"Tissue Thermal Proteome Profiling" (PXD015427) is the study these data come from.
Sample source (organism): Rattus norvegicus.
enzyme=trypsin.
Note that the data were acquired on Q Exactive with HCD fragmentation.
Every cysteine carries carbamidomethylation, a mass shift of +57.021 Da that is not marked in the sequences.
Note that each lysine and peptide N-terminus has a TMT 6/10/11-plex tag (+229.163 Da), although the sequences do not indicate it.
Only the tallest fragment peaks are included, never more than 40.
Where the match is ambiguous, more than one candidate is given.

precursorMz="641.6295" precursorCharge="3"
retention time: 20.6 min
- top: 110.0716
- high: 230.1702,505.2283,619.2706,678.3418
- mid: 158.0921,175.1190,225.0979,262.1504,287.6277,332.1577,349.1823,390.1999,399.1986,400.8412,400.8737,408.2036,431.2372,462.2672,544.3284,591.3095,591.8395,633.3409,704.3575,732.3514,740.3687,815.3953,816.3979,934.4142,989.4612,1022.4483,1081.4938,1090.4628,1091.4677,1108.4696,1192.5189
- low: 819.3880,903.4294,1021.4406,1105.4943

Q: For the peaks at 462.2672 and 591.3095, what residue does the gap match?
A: They sit 129.0423 apart, and that matches glutamate (E) (residue mass 129.0426).

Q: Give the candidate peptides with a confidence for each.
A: CDNLSDSSHSEISSR
How sure: 0.99

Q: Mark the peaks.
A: 110.0716 -> imm(H), 678.3418 -> y6, 619.2706 -> b3, 230.1702 -> tag ion, 505.2283 -> b2, 175.1190 -> y1, 462.2672 -> y4, 934.4142 -> b6, 591.3095 -> y5, 408.2036 -> y7(2+), 732.3514 -> b4, 815.3953 -> y7, 225.0979 -> internal SH, 1090.4628 -> b8-18, 399.1986 -> y7-18(2+), 158.0921 -> y1-17, 262.1504 -> y2, 704.3575 -> a4, 349.1823 -> y3, 1108.4696 -> b8, 989.4612 -> y9, 390.1999 -> b1, 332.1577 -> y3-17, 1022.4483 -> b7+i, 1021.4406 -> b7, 819.3880 -> b5